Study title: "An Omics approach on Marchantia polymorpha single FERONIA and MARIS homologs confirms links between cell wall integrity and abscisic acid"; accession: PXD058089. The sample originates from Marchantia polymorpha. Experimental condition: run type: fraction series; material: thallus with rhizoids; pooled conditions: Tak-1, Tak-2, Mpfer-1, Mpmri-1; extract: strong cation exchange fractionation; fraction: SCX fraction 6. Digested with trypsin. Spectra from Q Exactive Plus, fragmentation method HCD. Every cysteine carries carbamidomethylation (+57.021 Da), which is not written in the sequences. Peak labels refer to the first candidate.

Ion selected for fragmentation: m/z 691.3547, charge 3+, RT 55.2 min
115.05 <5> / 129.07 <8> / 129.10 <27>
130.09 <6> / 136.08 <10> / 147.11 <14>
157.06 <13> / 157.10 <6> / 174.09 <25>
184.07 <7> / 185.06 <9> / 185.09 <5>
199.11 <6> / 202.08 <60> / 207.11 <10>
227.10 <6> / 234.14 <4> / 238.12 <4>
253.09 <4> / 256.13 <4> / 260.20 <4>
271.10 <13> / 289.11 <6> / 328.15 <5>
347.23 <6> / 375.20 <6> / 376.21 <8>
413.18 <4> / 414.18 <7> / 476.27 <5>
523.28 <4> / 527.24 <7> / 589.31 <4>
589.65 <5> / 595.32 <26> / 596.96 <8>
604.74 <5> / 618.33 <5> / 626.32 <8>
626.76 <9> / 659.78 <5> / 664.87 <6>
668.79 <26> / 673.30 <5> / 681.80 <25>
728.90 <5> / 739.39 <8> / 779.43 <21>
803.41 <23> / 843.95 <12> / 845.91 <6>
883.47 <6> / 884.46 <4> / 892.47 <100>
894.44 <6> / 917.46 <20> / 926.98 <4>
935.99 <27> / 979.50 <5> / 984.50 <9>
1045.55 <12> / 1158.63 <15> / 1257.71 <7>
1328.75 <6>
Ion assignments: 129.10 -> y1-H2O, 130.09 -> y1-NH3, 147.11 -> y1, 157.10 -> internal-SP-CO, 174.09 -> a2, 184.07 -> b2-H2O, 185.06 -> b2-NH3, 185.09 -> internal-SP, 199.11 -> internal-PT, 202.08 -> b2, 227.10 -> internal-PE, 260.20 -> y2, 271.10 -> b3-H2O, 289.11 -> b3, 328.15 -> internal-PET, 347.23 -> y3, 476.27 -> y4, 523.28 -> y9++, 527.24 -> internal-PETQA, 595.32 -> y16+++, 626.32 -> b12-H2O++, 664.87 -> y12++, 728.90 -> y13++, 779.43 -> y14++, 803.41 -> y7, 843.95 -> y15++, 883.47 -> y16-H2O++, 892.47 -> y16++, 917.46 -> y8, 926.98 -> y17-H2O++, 935.99 -> y17++, 979.50 -> y18++, 1045.55 -> y9, 1158.63 -> y10, 1257.71 -> y11, 1328.75 -> y12
Rank 1: NSSPETQAVLKNPTEESLK [almost certain]
Modified residues: none | Chemical formula: C87H146N24O34 | Theoretical neutral mass: 2071.0433 Da | Error: -0.5 ppm | Matched intensity: 71% | Protein: Plasma membrane-associated cation-binding protein 1 (AXG93_4698s1220, A0A176VJD4)